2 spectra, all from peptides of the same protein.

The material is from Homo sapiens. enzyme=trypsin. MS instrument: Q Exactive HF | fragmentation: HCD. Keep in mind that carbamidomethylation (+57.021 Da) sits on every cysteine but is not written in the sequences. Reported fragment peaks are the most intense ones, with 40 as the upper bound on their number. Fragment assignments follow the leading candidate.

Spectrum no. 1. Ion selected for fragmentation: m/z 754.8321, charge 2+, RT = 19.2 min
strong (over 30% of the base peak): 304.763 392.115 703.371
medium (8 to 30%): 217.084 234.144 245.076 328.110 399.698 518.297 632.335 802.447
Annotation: 234.144 is y2 +SK | 518.297 is y5 +GNL | 632.335 is y6 +N | 703.371 is y7 +A | 802.447 is y8 +V | 245.076 is b2 +DE | 392.115 is b3 +M[Oxidation] | 217.084 is a2
Top hit: DEM[Oxidation]ADEVANGNLSK - 99%

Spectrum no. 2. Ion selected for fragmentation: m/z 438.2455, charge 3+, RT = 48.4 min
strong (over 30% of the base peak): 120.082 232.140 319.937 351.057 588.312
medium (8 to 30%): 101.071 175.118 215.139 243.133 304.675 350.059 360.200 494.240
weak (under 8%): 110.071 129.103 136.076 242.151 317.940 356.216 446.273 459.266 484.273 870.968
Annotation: 175.118 is y1 +R | 232.140 is y2 +G | 360.200 is y3 +Q | 459.266 is y4 +V | 588.312 is y5 +E | 243.133 is b2 +LE | 356.216 is b3 +L | 484.273 is b4 +Q | 215.139 is a2 | 101.071 is imm(Q)
Top hit: LELQLQEVQGR - 99%

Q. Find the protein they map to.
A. Myosin-14 (MYH14, Q7Z406).